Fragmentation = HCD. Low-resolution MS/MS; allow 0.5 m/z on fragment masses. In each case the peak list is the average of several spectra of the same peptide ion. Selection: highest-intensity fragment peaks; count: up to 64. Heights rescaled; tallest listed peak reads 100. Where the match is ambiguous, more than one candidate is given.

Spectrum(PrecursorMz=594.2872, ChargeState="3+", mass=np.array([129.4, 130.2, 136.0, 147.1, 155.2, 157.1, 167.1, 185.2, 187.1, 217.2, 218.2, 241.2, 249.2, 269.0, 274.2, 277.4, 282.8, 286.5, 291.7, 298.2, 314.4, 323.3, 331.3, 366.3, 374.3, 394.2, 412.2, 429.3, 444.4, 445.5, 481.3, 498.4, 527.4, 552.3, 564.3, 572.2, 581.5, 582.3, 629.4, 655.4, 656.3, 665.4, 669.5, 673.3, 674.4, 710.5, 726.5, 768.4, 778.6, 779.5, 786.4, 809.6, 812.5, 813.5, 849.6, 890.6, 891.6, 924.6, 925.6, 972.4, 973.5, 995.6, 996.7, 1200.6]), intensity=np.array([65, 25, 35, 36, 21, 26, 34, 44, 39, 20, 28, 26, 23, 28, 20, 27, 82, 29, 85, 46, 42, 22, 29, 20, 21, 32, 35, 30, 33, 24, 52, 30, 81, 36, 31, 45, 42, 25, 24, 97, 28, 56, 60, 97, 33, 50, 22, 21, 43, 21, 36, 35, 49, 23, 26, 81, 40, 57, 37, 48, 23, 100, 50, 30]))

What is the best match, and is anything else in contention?
* HC(+57.02)NC(+57.02)TIADVEHILAK [confident, 99%]

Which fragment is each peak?
147.1 = y1, 218.2 = y2, 298.2 = b2, 331.3 = y3, 412.2 = b3, 429.3 = b7²⁺, 444.4 = y4, 498.4 = y9²⁺, 572.2 = b4, 581.5 = y5, 669.5 = b11²⁺, 673.3 = b5, 674.4 = b5 13C, 710.5 = y6, 768.4 = b6-H2O, 786.4 = b6, 809.6 = y7, 924.6 = y8, 925.6 = y8 13C, 972.4 = b8, 973.5 = b8 13C, 995.6 = y9, 996.7 = y9 13C, 1200.6 = b10

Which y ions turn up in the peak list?
y1, y2, y3, y4, y5, y6, y7, y8 and y9.

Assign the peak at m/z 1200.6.
m/z 1200.6 corresponds to b10, i.e. the first 10 residues (HCNCTIADVE), charge 1+.

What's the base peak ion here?
You are looking at y9 at m/z 995.6, which corresponds to the last 9 residues (ADVEHILAK), charge 1+.